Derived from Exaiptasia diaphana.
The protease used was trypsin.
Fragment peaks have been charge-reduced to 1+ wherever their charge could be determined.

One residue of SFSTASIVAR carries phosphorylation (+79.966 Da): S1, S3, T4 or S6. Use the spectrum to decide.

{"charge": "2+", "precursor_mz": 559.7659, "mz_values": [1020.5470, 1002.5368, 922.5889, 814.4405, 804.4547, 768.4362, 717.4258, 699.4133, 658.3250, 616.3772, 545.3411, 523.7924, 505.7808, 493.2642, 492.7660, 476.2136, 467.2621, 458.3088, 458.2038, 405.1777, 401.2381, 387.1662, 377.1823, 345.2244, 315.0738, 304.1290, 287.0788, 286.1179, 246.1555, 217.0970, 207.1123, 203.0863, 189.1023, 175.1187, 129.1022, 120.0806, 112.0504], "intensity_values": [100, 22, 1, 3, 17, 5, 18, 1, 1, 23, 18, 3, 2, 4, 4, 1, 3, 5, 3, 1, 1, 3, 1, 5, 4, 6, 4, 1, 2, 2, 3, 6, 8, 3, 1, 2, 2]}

A modification at S1 accounts for b2 at 315.0738 and y8 at 804.4547, whereas one at S3 does not. A modification at S1 accounts for b2 at 315.0738, y7 at 717.4258 and y8 at 804.4547, whereas one at T4 does not. The ion evidence from y5 at 545.3411, y6 at 616.3772 and y7 at 717.4258 matches a modified S1 and not a modification on S6. S1 bears the modification, and the peptide is S(ph)FSTASIVAR.

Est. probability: 0.99
Peak labels: 120.0806: imm. F; 175.1187: y1; 217.0970: b2-H3PO4; 246.1555: y2; 287.0788: a2; 304.1290: b3-H3PO4; 315.0738: b2; 345.2244: y3; 405.1777: b4-H3PO4; 458.3088: y4; 467.2621: y9-H2O 2+; 476.2136: b5-H3PO4; 545.3411: y5; 616.3772: y6; 699.4133: y7-H2O; 717.4258: y7; 804.4547: y8